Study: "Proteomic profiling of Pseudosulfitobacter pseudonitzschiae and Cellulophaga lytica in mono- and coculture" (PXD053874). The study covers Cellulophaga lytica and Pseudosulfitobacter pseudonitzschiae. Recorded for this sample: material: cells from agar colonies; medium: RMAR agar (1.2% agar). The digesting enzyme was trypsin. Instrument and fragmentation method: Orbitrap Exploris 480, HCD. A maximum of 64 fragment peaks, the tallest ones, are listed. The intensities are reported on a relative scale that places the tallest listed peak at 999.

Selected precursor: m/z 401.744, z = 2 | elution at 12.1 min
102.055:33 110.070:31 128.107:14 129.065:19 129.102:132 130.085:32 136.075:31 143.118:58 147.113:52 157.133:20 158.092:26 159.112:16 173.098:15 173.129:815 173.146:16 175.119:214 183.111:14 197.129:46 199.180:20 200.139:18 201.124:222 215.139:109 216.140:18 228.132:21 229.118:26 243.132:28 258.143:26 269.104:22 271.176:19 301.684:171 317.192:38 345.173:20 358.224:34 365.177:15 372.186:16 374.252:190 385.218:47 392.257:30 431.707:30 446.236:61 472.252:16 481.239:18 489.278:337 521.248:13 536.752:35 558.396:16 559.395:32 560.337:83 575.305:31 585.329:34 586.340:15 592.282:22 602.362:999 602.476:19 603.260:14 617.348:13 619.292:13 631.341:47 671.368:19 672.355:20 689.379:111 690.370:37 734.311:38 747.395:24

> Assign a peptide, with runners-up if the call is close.
SILDAKR (confident)

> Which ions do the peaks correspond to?
158.092 = y1-NH3, 173.129 = a2, 175.119 = y1, 183.111 = b2-H2O, 200.139 = int. AK, 201.124 = b2, 229.118 = int. LD, 301.684 = y5++, 358.224 = y6++, 374.252 = y3, 472.252 = y4-NH3, 489.278 = y4, 602.362 = y5

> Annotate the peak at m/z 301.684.
The signal at m/z 301.684 corresponds to y5++, namely the last 5 residues (LDAKR), charge 2+.

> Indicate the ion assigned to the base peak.
m/z 602.362 = y5; the last 5 residues (LDAKR), charge 1+.